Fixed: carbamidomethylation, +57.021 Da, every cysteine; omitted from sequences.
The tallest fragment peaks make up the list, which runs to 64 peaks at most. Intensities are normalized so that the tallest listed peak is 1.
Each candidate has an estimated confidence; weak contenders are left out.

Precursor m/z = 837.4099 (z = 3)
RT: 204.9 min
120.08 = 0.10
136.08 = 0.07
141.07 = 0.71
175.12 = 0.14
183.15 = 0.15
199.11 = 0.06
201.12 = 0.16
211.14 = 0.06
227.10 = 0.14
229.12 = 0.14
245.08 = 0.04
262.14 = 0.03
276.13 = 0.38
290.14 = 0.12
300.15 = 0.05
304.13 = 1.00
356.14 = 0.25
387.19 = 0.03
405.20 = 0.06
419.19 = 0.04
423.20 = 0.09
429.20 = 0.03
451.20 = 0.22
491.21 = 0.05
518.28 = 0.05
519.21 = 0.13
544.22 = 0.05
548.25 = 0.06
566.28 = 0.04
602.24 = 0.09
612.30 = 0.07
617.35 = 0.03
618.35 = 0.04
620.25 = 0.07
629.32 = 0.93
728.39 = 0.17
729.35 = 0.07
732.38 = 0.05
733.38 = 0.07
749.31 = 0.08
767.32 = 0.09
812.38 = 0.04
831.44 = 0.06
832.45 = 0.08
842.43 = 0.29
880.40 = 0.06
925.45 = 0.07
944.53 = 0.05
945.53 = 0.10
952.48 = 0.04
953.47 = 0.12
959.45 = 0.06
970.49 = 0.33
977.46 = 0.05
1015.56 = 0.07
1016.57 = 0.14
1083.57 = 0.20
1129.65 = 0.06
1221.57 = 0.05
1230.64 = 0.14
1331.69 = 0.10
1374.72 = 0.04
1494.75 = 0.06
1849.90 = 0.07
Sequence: [Carbamyl]-PYFPIPEEYTFIQNVPLEDR - 0.99
Molecular formula: C118H168N26O35
Calculated mass: 2509.2165 Da
Precursor error: -3.5 ppm
Share of listed intensity explained: 77%
Order not shown by the fragments: P6-E8, P16-L17
Marked peaks:
- 175.12: y1
- 290.14: y2
- 419.19: y3
- 629.32: y5
- 728.39: y6
- 842.43: y7
- 970.49: y8
- 1083.57: y9
- 1230.64: y10
- 1331.69: y11
- 1494.75: y12
- 1849.90: y15
- 925.45: y15++
- 141.07: b1
- 304.13: b2
- 451.20: b3
- 548.25: b4
- 612.30: y5-NH3
- 952.48: y8-H2O
- 953.47: y8-NH3
- 276.13: a2
- 423.20: a3
- 183.15: int. PI-CO
- 199.11: int. PE-CO
- 211.14: int. PI
- 227.10: int. PE
- 245.08: int. ED
- 356.14: int. PEE
- 519.21: int. PEEY
- 566.28: int. PIPEE
- 620.25: int. PEEYT
- 767.32: int. PEEYTF
- 120.08: F immonium
- 136.08: Y immonium

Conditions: Sample: Homo sapiens. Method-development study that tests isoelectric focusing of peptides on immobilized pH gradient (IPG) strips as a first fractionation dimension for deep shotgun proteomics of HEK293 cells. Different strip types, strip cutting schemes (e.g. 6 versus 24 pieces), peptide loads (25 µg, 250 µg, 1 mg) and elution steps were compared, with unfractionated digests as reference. Conditions of this sample: run type: fraction series; strain: HEK293; material: cells; dose: 250 µg peptide; fraction: 01. Proteins were proteolysed with trypsin. Peptides were fragmented with HCD.